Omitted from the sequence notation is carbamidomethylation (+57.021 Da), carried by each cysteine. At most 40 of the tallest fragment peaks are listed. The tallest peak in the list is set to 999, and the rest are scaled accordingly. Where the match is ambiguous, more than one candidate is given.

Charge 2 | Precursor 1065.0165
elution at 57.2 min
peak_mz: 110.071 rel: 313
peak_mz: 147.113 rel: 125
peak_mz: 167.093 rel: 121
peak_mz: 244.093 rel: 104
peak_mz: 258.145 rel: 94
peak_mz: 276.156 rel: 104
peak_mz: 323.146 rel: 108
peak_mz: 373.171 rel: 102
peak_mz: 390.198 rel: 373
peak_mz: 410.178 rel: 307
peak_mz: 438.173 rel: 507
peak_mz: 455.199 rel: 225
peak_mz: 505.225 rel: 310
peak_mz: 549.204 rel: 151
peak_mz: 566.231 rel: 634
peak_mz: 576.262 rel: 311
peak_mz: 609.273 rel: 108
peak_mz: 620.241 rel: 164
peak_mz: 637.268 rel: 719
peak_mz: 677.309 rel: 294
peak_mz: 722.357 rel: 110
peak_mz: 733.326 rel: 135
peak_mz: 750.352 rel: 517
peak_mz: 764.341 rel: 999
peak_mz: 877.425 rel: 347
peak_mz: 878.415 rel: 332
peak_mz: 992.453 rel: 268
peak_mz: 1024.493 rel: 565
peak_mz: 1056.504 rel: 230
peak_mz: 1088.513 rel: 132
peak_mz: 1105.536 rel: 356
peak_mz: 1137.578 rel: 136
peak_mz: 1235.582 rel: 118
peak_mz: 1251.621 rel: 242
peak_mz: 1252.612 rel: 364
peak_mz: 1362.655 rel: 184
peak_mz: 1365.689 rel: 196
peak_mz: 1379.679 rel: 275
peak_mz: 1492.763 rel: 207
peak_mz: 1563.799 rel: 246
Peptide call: NEGHQAIQNIFISTADNEK (confidence 99%)
Elemental formula: C90H141N27O33
Theoretical neutral mass: 2128.0185 Da
Precursor error: -0.0 ppm
Matched intensity: 97%
Bonds covered: 16 of 18
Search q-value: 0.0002
Fragment annotation: H immonium at 110.071 | y1 at 147.113 | b2 at 244.093 | y2-H2O at 258.145 | y2 at 276.156 | int(GHQ) at 323.146 | y3-NH3 at 373.171 | y3 at 390.198 | a4 at 410.178 | b4 at 438.173 | y4 at 505.225 | b5-NH3 at 549.204 | b5 at 566.231 | y5 at 576.262 | a6 at 609.273 | b6-NH3 at 620.241 | b6 at 637.268 | y6 at 677.309 | a7 at 722.357 | b7-NH3 at 733.326 | b7 at 750.352 | y7 at 764.341 | y8 at 877.425 | b8 at 878.415 | b9 at 992.453 | y9 at 1024.493 | p-NH3++ at 1056.504 | b10-NH3 at 1088.513 | b10 at 1105.536 | y10 at 1137.578 | b11-NH3 at 1235.582 | y11 at 1251.621 | b11 at 1252.612 | y12-NH3 at 1362.655 | b12 at 1365.689 | y12 at 1379.679 | y13 at 1492.763 | y14 at 1563.799

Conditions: Peptides were generated by digestion with trypsin. Recorded with HCD fragmentation (instrument: Orbitrap Exploris 480).